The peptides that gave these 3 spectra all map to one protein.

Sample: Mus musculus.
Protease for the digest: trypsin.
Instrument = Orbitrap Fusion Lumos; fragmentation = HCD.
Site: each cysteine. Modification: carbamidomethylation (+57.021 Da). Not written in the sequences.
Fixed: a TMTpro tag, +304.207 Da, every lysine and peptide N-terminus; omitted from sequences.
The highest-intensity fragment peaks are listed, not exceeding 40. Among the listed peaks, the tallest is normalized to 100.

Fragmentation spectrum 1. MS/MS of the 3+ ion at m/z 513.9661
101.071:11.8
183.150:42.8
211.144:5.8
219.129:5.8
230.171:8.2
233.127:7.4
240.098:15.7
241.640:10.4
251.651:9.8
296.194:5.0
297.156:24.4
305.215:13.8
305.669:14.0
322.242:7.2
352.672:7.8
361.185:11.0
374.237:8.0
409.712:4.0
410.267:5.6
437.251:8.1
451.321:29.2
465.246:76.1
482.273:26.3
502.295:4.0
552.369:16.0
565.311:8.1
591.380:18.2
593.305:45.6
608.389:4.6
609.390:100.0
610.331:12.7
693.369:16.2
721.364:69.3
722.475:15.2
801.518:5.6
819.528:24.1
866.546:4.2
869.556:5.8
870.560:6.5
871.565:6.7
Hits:
1. CQQPIGTK [high]
Labelled peaks: imm(Q) at 101.071; int. PI-CO at 183.150; int. PI at 211.144; y3-H2O++ at 296.194; tag ion at 305.215; y5++ at 410.267; a1+ at 437.251; y1+ at 451.321; b1+ at 465.246; y2+ at 552.369; a2+ at 565.311; y3-H2O+ at 591.380; b2+ at 593.305; y3+ at 609.390; a3+ at 693.369; b3+ at 721.364; y4+ at 722.475; y5-H2O+ at 801.518; y5+ at 819.528

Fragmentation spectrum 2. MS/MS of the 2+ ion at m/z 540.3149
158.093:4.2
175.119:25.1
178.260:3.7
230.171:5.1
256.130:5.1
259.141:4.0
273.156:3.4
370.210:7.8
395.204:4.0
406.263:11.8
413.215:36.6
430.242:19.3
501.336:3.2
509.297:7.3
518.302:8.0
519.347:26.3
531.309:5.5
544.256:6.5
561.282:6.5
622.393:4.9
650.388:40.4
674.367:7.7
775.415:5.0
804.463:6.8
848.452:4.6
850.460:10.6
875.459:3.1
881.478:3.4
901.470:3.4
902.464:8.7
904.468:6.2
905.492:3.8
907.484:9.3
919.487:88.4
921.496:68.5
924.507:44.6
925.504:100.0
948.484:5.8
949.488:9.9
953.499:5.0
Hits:
1. TIMPGTR [high]
Labelled peaks: y1-NH3+ at 158.093; y1+ at 175.119; int. PGT at 256.130; y2-NH3+ at 259.141; b1+ at 406.263; y4-NH3+ at 413.215; y4+ at 430.242; b2-H2O+ at 501.336; b2+ at 519.347; precursor-H2O++ at 531.309; y5-NH3+ at 544.256; y5+ at 561.282; a3+ at 622.393; b3+ at 650.388; y6+ at 674.367; b5+ at 804.463

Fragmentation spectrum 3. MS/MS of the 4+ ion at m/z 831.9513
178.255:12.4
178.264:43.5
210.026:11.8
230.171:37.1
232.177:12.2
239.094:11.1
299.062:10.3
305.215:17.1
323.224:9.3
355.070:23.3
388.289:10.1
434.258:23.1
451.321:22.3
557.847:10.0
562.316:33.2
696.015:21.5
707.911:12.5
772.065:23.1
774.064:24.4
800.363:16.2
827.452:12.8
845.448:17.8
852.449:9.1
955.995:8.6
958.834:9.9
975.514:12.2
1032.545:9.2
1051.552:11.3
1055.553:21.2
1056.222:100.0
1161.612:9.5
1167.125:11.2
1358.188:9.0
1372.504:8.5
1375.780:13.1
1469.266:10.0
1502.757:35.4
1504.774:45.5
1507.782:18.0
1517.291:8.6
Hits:
1. EQPWHKECFVCTACKK [high]
Labelled peaks: tag ion at 305.215; b1+ at 434.258; y1+ at 451.321; y4++ at 557.847; b2+ at 562.316; b6++ at 707.911; y12+++ at 827.452; b4+ at 845.448; b8++ at 852.449; y10++ at 955.995; b15+++ at 958.834; b10++ at 975.514; y6+ at 1375.780

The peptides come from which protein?
Four and a half LIM domains protein 2 (Fhl2, O70433).

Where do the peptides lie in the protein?
TIMPGTR (107-113), CQQPIGTK (132-139), EQPWHKECFVCTACKK (178-193).

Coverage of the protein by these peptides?
11% of the sequence (31 out of 279 residues).